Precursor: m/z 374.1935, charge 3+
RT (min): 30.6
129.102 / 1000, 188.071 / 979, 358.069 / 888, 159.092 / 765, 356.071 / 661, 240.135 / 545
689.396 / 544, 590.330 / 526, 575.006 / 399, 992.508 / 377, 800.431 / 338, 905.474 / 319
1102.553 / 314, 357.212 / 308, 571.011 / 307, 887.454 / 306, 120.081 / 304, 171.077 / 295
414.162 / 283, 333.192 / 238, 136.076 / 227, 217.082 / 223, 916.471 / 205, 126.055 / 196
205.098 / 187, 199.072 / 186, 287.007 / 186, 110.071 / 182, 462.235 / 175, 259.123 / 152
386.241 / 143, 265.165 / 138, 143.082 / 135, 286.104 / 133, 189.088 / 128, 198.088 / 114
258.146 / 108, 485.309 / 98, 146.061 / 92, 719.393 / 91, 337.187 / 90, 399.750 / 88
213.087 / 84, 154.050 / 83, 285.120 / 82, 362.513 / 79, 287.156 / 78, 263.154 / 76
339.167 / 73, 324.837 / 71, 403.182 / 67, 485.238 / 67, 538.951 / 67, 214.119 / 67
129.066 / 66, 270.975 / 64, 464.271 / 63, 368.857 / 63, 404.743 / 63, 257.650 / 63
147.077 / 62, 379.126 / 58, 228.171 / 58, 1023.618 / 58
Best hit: QSSEVKEKW - confident, 99%
Molecular formula: C49H77N13O17 | Mass error: +2.3 ppm | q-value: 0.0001 | From protein: Utrophin (UTRN, P46939) | Protein positions: 2664-2672 | Precursor neutral mass: 1119.559 Da
Annotation:
- Imm-W, 159.092
- b2-18, 198.088
- b2-17, 199.072
- y1, 205.098
- b3-18, 285.120
- b3-17, 286.104
- y4-17^2, 287.156
- y2, 333.192
- int(EVK), 357.212
- int(KEK), 386.241
- int(SSEV), 403.182
- b4-18, 414.162
- y3, 462.235
- int(VKEK), 485.309
- y4, 590.330
- y5, 689.396
- y6-18, 800.431
- y7, 905.474
- b8, 916.471
- y8, 992.508

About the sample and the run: Sample: Homo sapiens. The workflow contained no protease digestion step. These spectra were measured on Orbitrap Ascend.